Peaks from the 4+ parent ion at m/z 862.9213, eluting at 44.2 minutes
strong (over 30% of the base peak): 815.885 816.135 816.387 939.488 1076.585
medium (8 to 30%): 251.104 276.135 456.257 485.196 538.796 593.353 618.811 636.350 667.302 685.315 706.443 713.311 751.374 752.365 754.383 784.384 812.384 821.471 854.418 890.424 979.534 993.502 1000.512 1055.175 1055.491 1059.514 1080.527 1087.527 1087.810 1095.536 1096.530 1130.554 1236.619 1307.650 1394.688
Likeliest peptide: SYIEGYVPSQGDTVVFQALSAC[Carbamidomethyl]PSADLPHALR [90%]
Chemical formula: C153H234N40O49S | Error: -6.0 ppm | Intensity explained: 45% | Cleavages seen: 12 of 31 | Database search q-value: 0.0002
Peak labels:
251.104 → b2
276.135 → int. FQ
538.796 → y10^2+
593.353 → y5
618.811 → y11^2+
706.443 → y6
713.311 → b6
754.383 → y14^2+
784.384 → a7
812.384 → b7
821.471 → y7
979.534 → y9
1076.585 → y10
1236.619 → y11
1307.650 → y12
1394.688 → y13

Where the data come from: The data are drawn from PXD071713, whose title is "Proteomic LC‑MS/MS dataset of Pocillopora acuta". The biological material was derived from Pocillopora acuta. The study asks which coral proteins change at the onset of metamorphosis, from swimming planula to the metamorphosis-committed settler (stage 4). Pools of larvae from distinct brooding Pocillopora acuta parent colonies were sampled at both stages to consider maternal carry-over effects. Experimental condition: material: whole larvae (pool of 10); time: stage 4 settler. The digest was prepared with trypsin. MS instrument: Q Exactive HF | fragmentation: HCD.